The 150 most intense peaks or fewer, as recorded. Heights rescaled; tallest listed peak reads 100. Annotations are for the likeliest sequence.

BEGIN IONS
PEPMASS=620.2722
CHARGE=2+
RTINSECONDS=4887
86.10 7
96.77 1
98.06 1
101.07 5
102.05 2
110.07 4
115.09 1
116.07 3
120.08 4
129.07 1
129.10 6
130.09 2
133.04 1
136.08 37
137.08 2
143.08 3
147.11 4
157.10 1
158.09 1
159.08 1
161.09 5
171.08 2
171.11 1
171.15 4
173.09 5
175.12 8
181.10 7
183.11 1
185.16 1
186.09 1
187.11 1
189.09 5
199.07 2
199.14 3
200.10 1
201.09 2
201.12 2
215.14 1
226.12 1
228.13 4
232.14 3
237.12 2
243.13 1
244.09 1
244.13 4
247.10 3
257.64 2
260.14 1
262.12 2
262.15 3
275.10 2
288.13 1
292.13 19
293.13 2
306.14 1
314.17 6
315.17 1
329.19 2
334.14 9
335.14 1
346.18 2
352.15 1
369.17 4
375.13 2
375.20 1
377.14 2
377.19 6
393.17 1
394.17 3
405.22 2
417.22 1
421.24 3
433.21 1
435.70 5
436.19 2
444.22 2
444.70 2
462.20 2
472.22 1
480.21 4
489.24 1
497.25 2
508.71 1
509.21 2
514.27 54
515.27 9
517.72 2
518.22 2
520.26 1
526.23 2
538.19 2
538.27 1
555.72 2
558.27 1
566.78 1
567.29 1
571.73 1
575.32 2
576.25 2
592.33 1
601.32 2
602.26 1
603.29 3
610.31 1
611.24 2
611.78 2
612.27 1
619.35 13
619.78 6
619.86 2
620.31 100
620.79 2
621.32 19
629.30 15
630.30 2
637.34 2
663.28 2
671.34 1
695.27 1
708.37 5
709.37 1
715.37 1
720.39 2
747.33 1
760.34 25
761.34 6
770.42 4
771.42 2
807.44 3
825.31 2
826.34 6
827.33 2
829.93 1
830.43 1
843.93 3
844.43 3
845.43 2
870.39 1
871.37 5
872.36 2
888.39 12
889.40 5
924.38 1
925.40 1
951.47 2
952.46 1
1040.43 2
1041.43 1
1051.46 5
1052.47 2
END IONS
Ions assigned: 175.12 -> y1 | 232.14 -> y2 | 346.18 -> y3 | 417.22 -> y4 | 514.27 -> y5 | 257.64 -> y5++ | 629.30 -> y6 | 760.34 -> y7 | 888.39 -> y8 | 444.70 -> y8++ | 1051.46 -> y9 | 526.23 -> y9++ | 189.09 -> b2 | 480.21 -> b4 | 611.24 -> b5 | 158.09 -> y1-NH3 | 497.25 -> y5-NH3 | 306.14 -> y6-H2O++ | 870.39 -> y8-H2O | 871.37 -> y8-NH3 | 435.70 -> y8-H2O++ | 517.72 -> y9-NH3++ | 171.08 -> b2-H2O | 334.14 -> b3-H2O | 462.20 -> b4-H2O | 161.09 -> a2 | 186.09 -> int(AN) | 292.13 -> int(YQ) | 375.13 -> int(QMD) | 393.17 -> int(TYQ) | 538.19 -> int(YQMD) | 101.07 -> immonium Q | 136.08 -> immonium Y | 137.08 -> immonium Y M+1 | 293.13 -> int(YQ) M+1 | 335.14 -> b3-H2O M+1 | 436.19 -> y8-H2O++ M+1 | 515.27 -> y5 M+1 | 518.22 -> y9-NH3++ M+1 | 630.30 -> y6 M+1 | 761.34 -> y7 M+1 | 889.40 -> y8 M+1
Best match: STYQMDPANGR, 0.99
Monoisotopic mass: 1238.5350 Da
Precursor error: -4.1 ppm
Explained intensity: 43%

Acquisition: Protein digestion was performed with trypsin. For these measurements the instrument was Q Exactive and fragmentation was done by HCD.